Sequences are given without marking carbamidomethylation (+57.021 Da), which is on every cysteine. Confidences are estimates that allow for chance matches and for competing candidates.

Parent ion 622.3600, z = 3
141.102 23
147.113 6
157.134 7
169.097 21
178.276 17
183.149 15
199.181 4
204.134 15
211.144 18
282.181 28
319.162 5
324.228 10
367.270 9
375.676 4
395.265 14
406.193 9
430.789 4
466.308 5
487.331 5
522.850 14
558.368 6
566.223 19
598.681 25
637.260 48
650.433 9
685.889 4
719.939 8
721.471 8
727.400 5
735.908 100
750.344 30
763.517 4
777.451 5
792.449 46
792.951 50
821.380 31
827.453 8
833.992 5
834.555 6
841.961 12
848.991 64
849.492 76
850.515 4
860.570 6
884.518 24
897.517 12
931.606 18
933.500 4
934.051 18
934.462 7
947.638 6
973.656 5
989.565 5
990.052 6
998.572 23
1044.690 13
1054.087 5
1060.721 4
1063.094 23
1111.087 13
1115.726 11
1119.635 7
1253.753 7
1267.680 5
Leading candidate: APLLPRLGLLALACSDGK (very strong)
Monoisotopic mass: 1864.0604 Da
Bonds covered: 13 of 17
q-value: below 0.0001
Neutral mass: 1864.058 Da
Peak identities:
141.102 23 a2
147.113 6 y1
157.134 7 none
169.097 21 b2
178.276 17 none
183.149 15 int(PL-CO)
199.181 4 none
204.134 15 y2
211.144 18 int(PL)
282.181 28 b3
319.162 5 y3
324.228 10 int(PLL)
367.270 9 a4
375.676 4 y7(2+)
395.265 14 b4
406.193 9 y4
430.789 4 none
466.308 5 b9(2+)
487.331 5 none
522.850 14 b10(2+)
558.368 6 b11(2+)
566.223 19 y5
598.681 25 y17(3+)
637.260 48 y6
650.433 9 b13(2+)
685.889 4 none
719.939 8 none
721.471 8 none
727.400 5 y14-NH3(2+)
735.908 100 y14(2+)
750.344 30 y7
763.517 4 none
777.451 5 none
792.449 46 y15(2+)
792.951 50 y15(2+) 13C
821.380 31 y8
827.453 8 none
833.992 5 none
834.555 6 none
841.961 12 none
848.991 64 y16(2+)
849.492 76 y16(2+) 13C
850.515 4 none
860.570 6 none
884.518 24 none
897.517 12 y17(2+)
931.606 18 b9
933.500 4 none
934.051 18 none
934.462 7 y9
947.638 6 none
973.656 5 none
989.565 5 none
990.052 6 none
998.572 23 none
1044.690 13 b10
1054.087 5 none
1060.721 4 none
1063.094 23 none
1111.087 13 none
1115.726 11 b11
1119.635 7 none
1253.753 7 none
1267.680 5 none

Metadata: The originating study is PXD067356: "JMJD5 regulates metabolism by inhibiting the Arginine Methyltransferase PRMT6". The study's record names Homo sapiens and Mus musculus. Sample conditions: genotype: JMJD5 catalytically dead mutant. Digest: trypsin. The spectra come from Orbitrap Fusion Lumos, and fragmentation was by HCD.